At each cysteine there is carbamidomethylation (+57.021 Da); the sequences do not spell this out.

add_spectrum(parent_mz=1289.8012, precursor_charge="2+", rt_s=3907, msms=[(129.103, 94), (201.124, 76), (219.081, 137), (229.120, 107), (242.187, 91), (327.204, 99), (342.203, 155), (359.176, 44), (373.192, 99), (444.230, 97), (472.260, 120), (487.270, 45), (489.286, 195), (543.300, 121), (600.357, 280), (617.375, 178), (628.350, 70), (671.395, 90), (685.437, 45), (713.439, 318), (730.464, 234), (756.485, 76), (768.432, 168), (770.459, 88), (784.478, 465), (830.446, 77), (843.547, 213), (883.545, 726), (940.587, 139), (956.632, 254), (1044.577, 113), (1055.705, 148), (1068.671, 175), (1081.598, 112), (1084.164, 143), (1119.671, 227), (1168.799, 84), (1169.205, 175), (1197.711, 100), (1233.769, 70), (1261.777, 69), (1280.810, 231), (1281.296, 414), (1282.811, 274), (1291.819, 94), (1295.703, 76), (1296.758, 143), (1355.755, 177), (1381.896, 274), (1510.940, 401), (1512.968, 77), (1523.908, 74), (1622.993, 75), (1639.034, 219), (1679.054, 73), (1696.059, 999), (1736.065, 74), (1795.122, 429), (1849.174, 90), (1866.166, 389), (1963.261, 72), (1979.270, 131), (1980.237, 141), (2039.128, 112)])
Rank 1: LKVAGMLAVGKEVNLVLLLKNLSR
Match probability: 99%
Calculated mass: 2577.5768 Da; Error: +4.3 ppm; Share of listed intensity explained: 80%; Organism: Homo sapiens; Order not shown by the fragments: L1-K2, G5-M6, N21-R24
Fragment matches:
y_4: 489.286
y_5: 617.375
y_6: 730.464
y_7: 843.547
y_8: 956.632
y_9: 1055.705
y_10: 1168.799
y_11: 1282.811
y_12: 1381.896
y_13: 1510.940
y_14: 1639.034
y_15: 1696.059
y_16: 1795.122
y_17: 1866.166
y_18: 1979.270
y_20(2+): 1084.164
y_21(2+): 1119.671
y_22(2+): 1169.205
b_2: 242.187
b_6: 600.357
b_7: 713.439
b_8: 784.478
b_9: 883.545
b_10: 940.587
b_11: 1068.671
b_12: 1197.711
b_13: 1296.758
b_15: 1523.908
b_16: 1622.993
b_17: 1736.065
b_18: 1849.174
y_4-NH3: 472.260
y_15-NH3: 1679.054
a_8: 756.485
precursor-H2O(2+): 1280.810
precursor-NH3(2+): 1281.296
int. LS: 201.124
int. EV: 229.120
int. VNL: 327.204
int. VAGM: 359.176
int. AGML: 373.192

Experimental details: The sample is from Homo sapiens. Cleaved with trypsin. The technique used to fragment the peptides was HCD.